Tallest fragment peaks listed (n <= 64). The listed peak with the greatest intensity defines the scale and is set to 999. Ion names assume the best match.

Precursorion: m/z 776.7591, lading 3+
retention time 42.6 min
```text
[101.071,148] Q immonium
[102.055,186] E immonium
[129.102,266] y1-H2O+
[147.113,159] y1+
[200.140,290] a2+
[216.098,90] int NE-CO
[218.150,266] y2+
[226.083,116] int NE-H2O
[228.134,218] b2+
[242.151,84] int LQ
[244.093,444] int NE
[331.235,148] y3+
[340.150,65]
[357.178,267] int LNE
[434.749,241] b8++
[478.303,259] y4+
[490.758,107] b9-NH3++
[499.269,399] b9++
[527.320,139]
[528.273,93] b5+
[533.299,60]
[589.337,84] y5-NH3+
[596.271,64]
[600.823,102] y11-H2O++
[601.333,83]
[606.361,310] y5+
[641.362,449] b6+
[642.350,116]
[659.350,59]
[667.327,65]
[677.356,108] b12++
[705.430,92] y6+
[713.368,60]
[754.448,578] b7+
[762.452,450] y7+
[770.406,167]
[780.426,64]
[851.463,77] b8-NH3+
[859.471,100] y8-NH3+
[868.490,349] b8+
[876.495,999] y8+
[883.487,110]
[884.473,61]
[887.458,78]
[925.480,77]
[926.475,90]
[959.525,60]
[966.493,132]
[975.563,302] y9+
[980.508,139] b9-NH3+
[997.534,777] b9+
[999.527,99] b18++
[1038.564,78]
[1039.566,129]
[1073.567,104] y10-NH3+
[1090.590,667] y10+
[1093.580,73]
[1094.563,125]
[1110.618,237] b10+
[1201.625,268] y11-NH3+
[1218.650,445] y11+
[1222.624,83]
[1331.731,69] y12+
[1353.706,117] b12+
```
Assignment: NLKGDLLNELQDVNGVQFLAK
Conf.: firm
Chemical formula: C103H170N28O33
Calculated mass: 2327.2485 Da
Error: +3.0 ppm
Source protein: Alanine--tRNA ligase (alaS, F0RBR1)
Position in protein: 754-774
Measured neutral mass: 2327.255 Da
Order taken from the database: N1-L2, K3-D5

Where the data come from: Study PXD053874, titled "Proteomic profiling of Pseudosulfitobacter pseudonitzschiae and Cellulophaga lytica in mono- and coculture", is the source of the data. Species in the dataset: Cellulophaga lytica and Pseudosulfitobacter pseudonitzschiae. The sample: material: cells from agar colonies; medium: RMAR agar (1.2% agar). The enzyme used for digestion was trypsin. MS2 spectra: HCD, acquired on Orbitrap Exploris 480.